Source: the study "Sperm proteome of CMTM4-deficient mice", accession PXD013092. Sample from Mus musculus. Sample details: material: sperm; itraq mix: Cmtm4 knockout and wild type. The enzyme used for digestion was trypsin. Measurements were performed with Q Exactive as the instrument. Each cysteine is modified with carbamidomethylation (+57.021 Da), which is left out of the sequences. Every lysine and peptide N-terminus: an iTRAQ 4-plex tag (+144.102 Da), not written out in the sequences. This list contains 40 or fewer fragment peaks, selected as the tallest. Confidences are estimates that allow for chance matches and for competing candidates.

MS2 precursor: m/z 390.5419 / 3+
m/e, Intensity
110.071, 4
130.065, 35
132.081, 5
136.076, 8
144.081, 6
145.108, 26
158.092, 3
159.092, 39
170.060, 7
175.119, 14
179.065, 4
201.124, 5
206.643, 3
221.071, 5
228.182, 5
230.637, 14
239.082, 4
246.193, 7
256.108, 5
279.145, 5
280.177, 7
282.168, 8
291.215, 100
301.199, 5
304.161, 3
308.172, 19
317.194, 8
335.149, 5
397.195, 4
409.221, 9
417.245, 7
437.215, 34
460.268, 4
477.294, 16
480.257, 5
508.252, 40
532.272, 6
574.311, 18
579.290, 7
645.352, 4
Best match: YEAANWK, 0.90
Molecular formula: C49[13C]6H80N12[15N]2O14
Calculated monoisotopic mass: 1168.6120 Da
Cleavages seen: 6 of 6
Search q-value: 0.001
Species: Mus musculus
Neutral mass: 1168.604 Da
Order not shown by the fragments: none
Assignments: y1 291.215; y2 477.294; b1 308.172; b2 437.215; b3 508.252; b4 579.290; y2-NH3 460.268; y2-NH3^2 230.637; y3-NH3 574.311; y4-NH3 645.352; a1 280.177; a2 409.221; a3 480.257; Y immonium 136.076; W immonium 159.092; tag ion 145.108